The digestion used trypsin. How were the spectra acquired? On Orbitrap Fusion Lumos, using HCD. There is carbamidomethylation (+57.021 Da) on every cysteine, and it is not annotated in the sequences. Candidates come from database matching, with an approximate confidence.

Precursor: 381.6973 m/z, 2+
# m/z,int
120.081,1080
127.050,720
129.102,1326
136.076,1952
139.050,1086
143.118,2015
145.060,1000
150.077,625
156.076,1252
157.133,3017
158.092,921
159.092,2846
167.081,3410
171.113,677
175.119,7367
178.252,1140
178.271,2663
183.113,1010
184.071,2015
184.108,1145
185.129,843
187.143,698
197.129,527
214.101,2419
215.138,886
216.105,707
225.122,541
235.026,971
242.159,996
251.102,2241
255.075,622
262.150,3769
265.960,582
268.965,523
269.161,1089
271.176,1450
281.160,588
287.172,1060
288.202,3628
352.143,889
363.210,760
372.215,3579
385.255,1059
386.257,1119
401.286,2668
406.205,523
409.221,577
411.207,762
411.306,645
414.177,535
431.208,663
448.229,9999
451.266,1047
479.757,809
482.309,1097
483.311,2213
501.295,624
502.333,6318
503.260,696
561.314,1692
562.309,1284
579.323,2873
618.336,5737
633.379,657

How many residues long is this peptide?
Length: 7 residues.

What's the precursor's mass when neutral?
By the relation M = (m/z − 1.00728) × 2, M is 761.380 Da.

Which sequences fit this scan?
GSGLWSR
Reliability: 0.95

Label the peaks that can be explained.
127.050 is b2-H2O, 145.060 is b2, 158.092 is y1-NH3, 159.092 is immonium W, 175.119 is y1, 184.071 is b3-H2O, 262.150 is y2, 281.160 is y4^2+, 431.208 is y3-NH3, 448.229 is y3, 561.314 is y4, 618.336 is y5